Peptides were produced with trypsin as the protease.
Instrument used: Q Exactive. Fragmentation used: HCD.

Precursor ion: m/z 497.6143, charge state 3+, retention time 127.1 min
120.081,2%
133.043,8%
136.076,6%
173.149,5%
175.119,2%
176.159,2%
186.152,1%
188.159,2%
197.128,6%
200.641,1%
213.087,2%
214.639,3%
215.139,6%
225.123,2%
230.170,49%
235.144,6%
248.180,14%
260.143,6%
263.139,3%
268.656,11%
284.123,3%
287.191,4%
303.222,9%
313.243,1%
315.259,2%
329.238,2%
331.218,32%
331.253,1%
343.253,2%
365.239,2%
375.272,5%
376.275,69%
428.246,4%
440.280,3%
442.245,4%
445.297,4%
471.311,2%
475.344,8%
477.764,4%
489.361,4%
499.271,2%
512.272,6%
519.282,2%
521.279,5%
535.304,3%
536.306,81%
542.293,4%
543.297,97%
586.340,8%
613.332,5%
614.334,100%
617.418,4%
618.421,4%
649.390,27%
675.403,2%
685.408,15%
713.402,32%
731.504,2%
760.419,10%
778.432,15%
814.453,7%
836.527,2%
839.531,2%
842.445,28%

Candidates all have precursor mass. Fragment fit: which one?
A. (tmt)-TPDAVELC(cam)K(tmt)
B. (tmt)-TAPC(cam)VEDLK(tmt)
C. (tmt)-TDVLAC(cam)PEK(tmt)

A

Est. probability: 99%
Identified fragments: 133.043 = C(cam) immonium, 213.087 = internal PD, 230.170 = tag ion, 260.143 = y2-NH3++, 268.656 = y2++, 284.123 = internal PDA, 303.222 = a1, 331.218 = b1, 376.275 = y1, 519.282 = y2-NH3, 536.306 = y2, 543.297 = b3, 586.340 = a4, 614.334 = b4, 649.390 = y3, 685.408 = a5, 713.402 = b5, 760.419 = y4-H2O, 778.432 = y4, 814.453 = a6, 842.445 = b6